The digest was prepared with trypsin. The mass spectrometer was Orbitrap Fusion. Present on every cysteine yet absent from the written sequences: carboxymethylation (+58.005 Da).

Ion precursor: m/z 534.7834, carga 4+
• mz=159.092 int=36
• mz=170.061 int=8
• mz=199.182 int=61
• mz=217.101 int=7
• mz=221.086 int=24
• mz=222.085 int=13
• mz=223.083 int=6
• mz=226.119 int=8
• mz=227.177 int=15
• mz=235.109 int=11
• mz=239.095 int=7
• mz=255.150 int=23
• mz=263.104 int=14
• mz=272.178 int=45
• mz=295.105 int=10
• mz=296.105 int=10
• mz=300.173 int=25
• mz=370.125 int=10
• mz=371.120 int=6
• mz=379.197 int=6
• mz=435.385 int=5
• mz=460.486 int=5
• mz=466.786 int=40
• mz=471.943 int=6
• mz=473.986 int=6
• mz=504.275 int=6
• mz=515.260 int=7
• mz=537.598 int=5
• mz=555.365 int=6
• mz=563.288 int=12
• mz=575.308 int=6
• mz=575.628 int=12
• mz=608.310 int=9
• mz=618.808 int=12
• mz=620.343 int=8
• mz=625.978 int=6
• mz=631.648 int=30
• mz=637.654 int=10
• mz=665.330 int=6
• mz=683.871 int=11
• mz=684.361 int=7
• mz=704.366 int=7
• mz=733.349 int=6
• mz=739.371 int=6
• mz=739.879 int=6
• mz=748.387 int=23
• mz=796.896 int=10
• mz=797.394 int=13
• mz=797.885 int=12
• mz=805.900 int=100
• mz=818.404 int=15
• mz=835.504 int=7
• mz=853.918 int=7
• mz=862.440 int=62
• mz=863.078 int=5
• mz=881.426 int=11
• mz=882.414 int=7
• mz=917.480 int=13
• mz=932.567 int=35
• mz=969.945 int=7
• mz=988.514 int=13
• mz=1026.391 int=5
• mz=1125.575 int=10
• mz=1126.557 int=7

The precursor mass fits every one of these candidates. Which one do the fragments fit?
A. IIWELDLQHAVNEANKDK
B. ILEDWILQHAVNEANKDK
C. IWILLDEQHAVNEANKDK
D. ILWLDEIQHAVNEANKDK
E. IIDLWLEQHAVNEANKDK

Answer: D

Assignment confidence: 0.99
Peak identities: 159.092 -> Imm-W, 199.182 -> a2, 227.177 -> b2, 272.178 -> internal LW-CO, 300.173 -> internal LW, 504.275 -> y4, 537.598 -> y14 3+, 563.288 -> y10 2+, 575.308 -> y5, 618.808 -> y11-NH3 2+, 683.871 -> y12 2+, 704.366 -> y6, 739.371 -> y13-H2O 2+, 739.879 -> y13-NH3 2+, 748.387 -> y13 2+, 796.896 -> y14-H2O 2+, 797.394 -> y14-NH3 2+, 805.900 -> y14 2+, 818.404 -> y7, 853.918 -> y15-NH3 2+, 862.440 -> y15 2+, 917.480 -> y8, 988.514 -> y9, 1125.575 -> y10